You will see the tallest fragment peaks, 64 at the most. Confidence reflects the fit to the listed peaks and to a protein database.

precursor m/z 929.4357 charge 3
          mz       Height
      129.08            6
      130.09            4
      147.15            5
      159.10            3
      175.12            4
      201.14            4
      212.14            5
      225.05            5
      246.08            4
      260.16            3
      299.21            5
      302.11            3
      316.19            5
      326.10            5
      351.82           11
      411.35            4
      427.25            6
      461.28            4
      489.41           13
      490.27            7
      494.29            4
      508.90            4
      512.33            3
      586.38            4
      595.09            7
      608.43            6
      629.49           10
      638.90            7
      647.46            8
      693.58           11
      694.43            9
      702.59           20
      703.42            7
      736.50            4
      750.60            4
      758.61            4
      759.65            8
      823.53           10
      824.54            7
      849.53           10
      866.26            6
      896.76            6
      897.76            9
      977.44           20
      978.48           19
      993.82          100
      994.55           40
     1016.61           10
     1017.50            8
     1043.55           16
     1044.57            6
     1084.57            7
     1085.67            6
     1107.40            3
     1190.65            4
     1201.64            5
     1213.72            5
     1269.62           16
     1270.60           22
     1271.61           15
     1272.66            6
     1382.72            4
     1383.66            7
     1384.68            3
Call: HSTPHAAFQPN[Deamidated]SQIGEEMSQNSFIK, probability 0.30 / HSTPHAAFQPNSQIGEEMSQ[Deamidated]NSFIK, probability 0.20 / HSTPHAAFQ[Deamidated]PNSQIGEEMSQNSFIK, probability 0.20 / HSTPHAAFQPNSQIGEEMSQNSFIK via the M+1 peak, probability 0.05
Observed mass: 2785.285 Da
Annotation for the leading candidate: 147.15 [y1], 212.14 [b4²⁺], 225.05 [b2], 260.16 [y2], 316.19 [b6²⁺], 326.10 [b3], 351.82 [b7²⁺], 489.41 [b9²⁺], 494.29 [y4], 608.43 [y5], 638.90 [b12²⁺], 702.59 [b7 or b13²⁺], 736.50 [y6], 823.53 [y7], 824.54 [y7 M+1], 849.53 [b8], 977.44 [b9], 1190.65 [b22²⁺], 1269.62 [y11], 1382.72 [y12]

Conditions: Material from Mus musculus was analysed. The peptides come from proteins digested with trypsin. Spectra were recorded on Orbitrap Fusion using HCD fragmentation. Low-resolution MS/MS; allow 0.5 m/z on fragment masses.